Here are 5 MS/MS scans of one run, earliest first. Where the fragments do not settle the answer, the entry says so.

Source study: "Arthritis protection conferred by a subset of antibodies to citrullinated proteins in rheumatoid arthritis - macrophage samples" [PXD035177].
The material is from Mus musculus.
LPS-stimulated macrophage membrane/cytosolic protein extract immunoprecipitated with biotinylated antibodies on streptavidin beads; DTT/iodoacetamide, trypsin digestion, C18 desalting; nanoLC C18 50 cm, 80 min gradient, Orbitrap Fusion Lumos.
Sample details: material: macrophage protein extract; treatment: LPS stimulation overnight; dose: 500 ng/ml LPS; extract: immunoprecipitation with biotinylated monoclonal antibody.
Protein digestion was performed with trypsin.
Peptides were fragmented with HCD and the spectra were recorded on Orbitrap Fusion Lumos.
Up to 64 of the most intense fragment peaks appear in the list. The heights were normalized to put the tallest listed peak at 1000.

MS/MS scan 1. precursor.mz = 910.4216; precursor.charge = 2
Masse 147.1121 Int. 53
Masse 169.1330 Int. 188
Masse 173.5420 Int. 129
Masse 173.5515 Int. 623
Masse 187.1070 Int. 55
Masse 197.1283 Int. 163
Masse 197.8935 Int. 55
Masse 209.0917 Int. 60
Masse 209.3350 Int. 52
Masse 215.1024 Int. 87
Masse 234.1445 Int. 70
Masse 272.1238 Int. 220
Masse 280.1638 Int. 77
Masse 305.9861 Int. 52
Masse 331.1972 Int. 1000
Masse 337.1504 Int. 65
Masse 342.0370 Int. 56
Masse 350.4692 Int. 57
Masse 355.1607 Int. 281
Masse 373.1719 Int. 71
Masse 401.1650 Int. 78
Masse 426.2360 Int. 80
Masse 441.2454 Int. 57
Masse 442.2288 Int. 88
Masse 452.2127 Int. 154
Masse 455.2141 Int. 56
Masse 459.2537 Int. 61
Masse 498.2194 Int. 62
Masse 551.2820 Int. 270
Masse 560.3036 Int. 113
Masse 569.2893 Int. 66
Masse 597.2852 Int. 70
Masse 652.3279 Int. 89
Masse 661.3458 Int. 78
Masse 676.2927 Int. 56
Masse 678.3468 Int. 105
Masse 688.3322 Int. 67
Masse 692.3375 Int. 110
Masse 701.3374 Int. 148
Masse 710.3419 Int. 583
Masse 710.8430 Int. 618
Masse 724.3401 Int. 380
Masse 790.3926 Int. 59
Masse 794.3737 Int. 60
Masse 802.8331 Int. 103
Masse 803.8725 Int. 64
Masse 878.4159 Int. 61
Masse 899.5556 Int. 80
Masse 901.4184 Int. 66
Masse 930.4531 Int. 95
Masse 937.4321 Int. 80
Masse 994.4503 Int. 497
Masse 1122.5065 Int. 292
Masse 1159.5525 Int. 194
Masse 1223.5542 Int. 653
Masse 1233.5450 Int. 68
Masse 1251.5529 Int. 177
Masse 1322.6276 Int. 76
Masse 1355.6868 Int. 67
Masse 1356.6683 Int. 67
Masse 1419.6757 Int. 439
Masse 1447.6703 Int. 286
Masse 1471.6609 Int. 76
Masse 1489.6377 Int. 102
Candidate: VDGTPVT(+27.99)QGM(+15.99)ETTQPSK [very likely]
Modified residues: formylation on T7 and oxidation on M10 | Precursor error: -1.1 ppm | Matched intensity: 51% | Measured neutral mass: 1818.829 Da
Identified fragments:
m/z 147.1121: y1
m/z 169.1330: internal-PV-CO
m/z 187.1070: a2
m/z 197.1283: internal-PV
m/z 215.1024: b2
m/z 234.1445: y2
m/z 272.1238: b3
m/z 331.1972: y3
m/z 355.1607: b4-H2O
m/z 373.1719: b4
m/z 441.2454: y4-H2O
m/z 442.2288: y4-NH3
m/z 452.2127: b5-H2O
m/z 459.2537: y4
m/z 551.2820: b6-H2O
m/z 560.3036: y5
m/z 569.2893: b6
m/z 661.3458: y6
m/z 692.3375: y13-CH4SO^2
m/z 724.3401: y13^2
m/z 790.3926: y7
m/z 794.3737: y15-H2O^2
m/z 901.4184: parent-H2O^2
m/z 930.4531: y9-CH4SO
m/z 937.4321: y8
m/z 994.4503: y9
m/z 1122.5065: y10
m/z 1233.5450: y11-H2O
m/z 1251.5529: y11
m/z 1447.6703: y13
m/z 1489.6377: b14

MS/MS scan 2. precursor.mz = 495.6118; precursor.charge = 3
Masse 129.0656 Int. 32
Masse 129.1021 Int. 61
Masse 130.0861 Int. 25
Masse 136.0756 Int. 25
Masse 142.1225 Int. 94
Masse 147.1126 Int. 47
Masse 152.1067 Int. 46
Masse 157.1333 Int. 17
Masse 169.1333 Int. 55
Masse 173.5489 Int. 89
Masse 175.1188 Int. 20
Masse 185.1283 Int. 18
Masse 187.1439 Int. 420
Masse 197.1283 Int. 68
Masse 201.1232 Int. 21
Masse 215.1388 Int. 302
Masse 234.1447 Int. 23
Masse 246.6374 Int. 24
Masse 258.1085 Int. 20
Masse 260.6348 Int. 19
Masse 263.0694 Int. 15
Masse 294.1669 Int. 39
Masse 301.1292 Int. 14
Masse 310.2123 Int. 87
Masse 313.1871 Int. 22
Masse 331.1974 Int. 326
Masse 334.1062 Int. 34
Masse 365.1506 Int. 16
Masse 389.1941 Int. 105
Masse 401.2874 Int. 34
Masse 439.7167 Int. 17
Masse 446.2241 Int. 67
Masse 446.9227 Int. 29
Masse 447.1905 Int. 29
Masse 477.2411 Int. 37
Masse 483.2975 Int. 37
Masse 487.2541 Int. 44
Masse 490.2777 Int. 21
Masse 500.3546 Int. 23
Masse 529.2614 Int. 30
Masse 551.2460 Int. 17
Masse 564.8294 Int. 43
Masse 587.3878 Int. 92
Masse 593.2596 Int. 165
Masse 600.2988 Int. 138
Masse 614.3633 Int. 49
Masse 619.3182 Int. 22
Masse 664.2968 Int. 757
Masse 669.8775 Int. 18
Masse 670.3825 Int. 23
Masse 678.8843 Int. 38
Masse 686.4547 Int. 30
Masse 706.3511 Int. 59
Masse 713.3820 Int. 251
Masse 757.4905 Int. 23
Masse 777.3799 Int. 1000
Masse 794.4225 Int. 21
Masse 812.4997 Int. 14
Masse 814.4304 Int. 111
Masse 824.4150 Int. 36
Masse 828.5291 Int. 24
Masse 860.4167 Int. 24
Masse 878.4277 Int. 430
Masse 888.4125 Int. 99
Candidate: GAEVYHNLKNVIK [very likely]
Modified residues: none | Precursor error: -0.8 ppm | Matched intensity: 7% | Measured neutral mass: 1483.814 Da | Termini: one end was not made by the enzyme
Identified fragments:
m/z 129.0656: b2
m/z 129.1021: y1-H2O
m/z 130.0861: y1-NH3
m/z 136.0756: imm. Y
m/z 147.1126: y1
m/z 258.1085: b3
m/z 483.2975: y8^2
m/z 564.8294: y9^2
m/z 614.3633: y10^2
m/z 669.8775: y11-H2O^2
m/z 670.3825: y11-H2O^2 13C
m/z 678.8843: y11^2
m/z 828.5291: y7

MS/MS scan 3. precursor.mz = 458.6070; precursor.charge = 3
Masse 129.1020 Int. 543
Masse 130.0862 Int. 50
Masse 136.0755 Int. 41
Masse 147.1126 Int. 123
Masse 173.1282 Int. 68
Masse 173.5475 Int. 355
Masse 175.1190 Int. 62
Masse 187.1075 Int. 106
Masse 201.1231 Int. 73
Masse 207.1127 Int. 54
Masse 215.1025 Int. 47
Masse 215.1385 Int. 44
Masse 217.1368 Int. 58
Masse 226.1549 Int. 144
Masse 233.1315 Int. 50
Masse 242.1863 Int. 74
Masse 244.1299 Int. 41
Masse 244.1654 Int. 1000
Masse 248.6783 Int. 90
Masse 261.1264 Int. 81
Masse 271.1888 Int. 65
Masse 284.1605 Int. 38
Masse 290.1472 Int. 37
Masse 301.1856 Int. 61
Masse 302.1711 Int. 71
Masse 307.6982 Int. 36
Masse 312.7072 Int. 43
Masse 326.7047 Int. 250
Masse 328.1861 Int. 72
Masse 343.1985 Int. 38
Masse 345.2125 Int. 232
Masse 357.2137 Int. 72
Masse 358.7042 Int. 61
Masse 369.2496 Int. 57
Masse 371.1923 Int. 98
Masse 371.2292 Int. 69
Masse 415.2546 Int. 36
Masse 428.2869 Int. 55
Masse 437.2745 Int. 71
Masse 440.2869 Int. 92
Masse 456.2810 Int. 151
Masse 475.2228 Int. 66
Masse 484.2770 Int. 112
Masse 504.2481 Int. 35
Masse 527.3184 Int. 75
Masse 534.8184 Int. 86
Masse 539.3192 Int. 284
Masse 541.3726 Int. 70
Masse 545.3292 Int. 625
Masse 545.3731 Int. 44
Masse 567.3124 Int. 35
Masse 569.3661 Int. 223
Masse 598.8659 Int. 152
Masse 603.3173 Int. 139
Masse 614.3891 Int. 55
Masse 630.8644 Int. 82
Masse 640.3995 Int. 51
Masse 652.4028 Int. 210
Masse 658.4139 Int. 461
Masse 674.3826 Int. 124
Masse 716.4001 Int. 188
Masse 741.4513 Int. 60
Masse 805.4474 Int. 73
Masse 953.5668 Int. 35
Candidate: IKDVLM(+15.99)ISLTPK [near certain]
Modified residues: oxidation on M6 | Precursor error: -0.6 ppm | Matched intensity: 71% | Measured neutral mass: 1372.799 Da | Termini: one end was not made by the enzyme
Identified fragments:
m/z 129.1020: y1-H2O
m/z 130.0862: y1-NH3
m/z 147.1126: y1
m/z 173.1282: internal-IS-CO
m/z 187.1075: internal-DV-CO
m/z 201.1231: internal-IS
m/z 215.1025: internal-DV
m/z 215.1385: internal-LT
m/z 226.1549: y2-H2O
m/z 233.1315: internal-LM(+15.99)-CO
m/z 242.1863: b2
m/z 244.1299: internal-KD
m/z 244.1654: y2
m/z 261.1264: internal-LM(+15.99)
m/z 284.1605: internal-SLT-H2O
m/z 302.1711: internal-SLT
m/z 328.1861: y3-NH3
m/z 343.1985: internal-KDV
m/z 345.2125: y3
m/z 357.2137: b3
m/z 358.7042: b6^2
m/z 415.2546: internal-ISLT
m/z 428.2869: a4
m/z 437.2745: parent-CH4SO^3
m/z 440.2869: y4-H2O
m/z 456.2810: b4
m/z 475.2228: internal-DVLM(+15.99)
m/z 527.3184: y5-H2O
m/z 541.3726: a5
m/z 545.3292: y5
m/z 569.3661: b5
m/z 598.8659: y11-CH4SO^2
m/z 630.8644: y11^2
m/z 640.3995: y6-H2O
m/z 652.4028: b6-CH4SO
m/z 658.4139: y6
m/z 716.4001: b6
m/z 741.4513: y7-CH4SO
m/z 805.4474: y7

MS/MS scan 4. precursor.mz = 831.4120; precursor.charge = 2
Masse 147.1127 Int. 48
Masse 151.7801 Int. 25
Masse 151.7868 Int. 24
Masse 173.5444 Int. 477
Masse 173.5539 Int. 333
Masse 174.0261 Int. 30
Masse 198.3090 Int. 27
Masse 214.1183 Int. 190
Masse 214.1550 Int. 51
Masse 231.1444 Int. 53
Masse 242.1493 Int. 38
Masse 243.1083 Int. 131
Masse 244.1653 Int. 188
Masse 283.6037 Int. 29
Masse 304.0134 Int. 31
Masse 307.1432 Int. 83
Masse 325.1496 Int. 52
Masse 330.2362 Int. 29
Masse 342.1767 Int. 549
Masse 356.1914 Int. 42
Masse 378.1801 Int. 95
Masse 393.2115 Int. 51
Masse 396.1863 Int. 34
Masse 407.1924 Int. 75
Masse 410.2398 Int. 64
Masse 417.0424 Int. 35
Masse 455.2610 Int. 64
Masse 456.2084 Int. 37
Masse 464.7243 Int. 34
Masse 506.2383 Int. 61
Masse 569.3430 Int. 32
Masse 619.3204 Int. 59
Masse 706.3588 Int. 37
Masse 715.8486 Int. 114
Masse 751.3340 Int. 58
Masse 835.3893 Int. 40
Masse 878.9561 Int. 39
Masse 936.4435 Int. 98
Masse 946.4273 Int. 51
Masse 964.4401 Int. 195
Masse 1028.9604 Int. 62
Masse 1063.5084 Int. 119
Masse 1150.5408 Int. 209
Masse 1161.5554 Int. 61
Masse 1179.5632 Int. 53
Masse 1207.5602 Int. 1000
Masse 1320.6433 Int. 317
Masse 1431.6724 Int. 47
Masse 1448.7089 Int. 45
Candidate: VNQIGSVT(+27.99)ESLQAC(+57.02)K [toss-up] or VNQIGSVT(+27.99)ESIQAC(+57.02)K [toss-up]
The I/L forms fit the peaks equally well.
Measured neutral mass: 1660.809 Da
Identified fragments under the best match:
m/z 147.1127: y1
m/z 214.1183: b2
m/z 214.1550: internal-QI-CO
m/z 242.1493: internal-QI
m/z 243.1083: internal-NQ
m/z 307.1432: y2
m/z 325.1496: b3-NH3
m/z 342.1767: b3
m/z 356.1914: internal-NQI
m/z 378.1801: y3
m/z 455.2610: b4
m/z 506.2383: y4
m/z 619.3204: y5
m/z 706.3588: y6
m/z 715.8486: y13-H2O^2
m/z 835.3893: y7
m/z 946.4273: y8-H2O
m/z 964.4401: y8
m/z 1063.5084: y9
m/z 1150.5408: y10
m/z 1207.5602: y11
m/z 1320.6433: y12
m/z 1431.6724: y13-NH3
m/z 1448.7089: y13

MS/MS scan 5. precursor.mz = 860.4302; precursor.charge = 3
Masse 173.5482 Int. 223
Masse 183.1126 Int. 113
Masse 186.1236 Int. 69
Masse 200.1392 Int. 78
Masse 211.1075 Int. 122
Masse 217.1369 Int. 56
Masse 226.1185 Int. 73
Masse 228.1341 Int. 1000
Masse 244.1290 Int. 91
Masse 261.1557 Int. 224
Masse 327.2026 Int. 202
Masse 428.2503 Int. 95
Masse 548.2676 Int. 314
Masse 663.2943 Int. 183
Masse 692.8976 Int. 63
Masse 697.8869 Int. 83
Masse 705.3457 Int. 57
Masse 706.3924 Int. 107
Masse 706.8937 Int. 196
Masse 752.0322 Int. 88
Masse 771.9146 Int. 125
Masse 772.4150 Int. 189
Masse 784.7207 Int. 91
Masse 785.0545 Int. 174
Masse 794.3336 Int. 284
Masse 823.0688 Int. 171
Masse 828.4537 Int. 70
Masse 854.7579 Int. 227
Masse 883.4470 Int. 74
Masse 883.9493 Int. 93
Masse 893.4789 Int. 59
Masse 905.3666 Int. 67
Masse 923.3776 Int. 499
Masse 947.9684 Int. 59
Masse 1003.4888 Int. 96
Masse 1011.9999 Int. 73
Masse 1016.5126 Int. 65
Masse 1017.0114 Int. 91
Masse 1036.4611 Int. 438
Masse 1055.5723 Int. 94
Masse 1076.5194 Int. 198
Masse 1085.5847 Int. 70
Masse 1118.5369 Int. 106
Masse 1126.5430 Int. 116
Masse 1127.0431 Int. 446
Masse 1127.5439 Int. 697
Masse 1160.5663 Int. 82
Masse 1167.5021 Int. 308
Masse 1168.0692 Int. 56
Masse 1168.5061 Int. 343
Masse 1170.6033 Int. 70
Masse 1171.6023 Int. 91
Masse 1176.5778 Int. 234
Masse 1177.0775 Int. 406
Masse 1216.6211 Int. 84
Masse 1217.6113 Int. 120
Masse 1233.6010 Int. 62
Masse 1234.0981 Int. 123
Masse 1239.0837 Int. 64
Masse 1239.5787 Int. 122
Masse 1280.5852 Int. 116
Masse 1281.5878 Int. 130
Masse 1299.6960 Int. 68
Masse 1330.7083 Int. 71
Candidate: VNVVEQEKIDKLM(+15.99)IEMDGTENK picked at isotope +1 [very likely]
Modified residues: oxidation on M13 | Matched intensity: 24% | Measured neutral mass: 2578.269 Da (M+1 peak)
Identified fragments:
m/z 186.1236: a2
m/z 244.1290: y2-NH3
m/z 261.1557: y2
m/z 548.2676: y5
m/z 663.2943: y6
m/z 771.9146: b13^2
m/z 772.4150: b13^2 13C
m/z 794.3336: y7
m/z 828.4537: b14^2
m/z 905.3666: y8-H2O
m/z 923.3776: y8
m/z 1036.4611: y9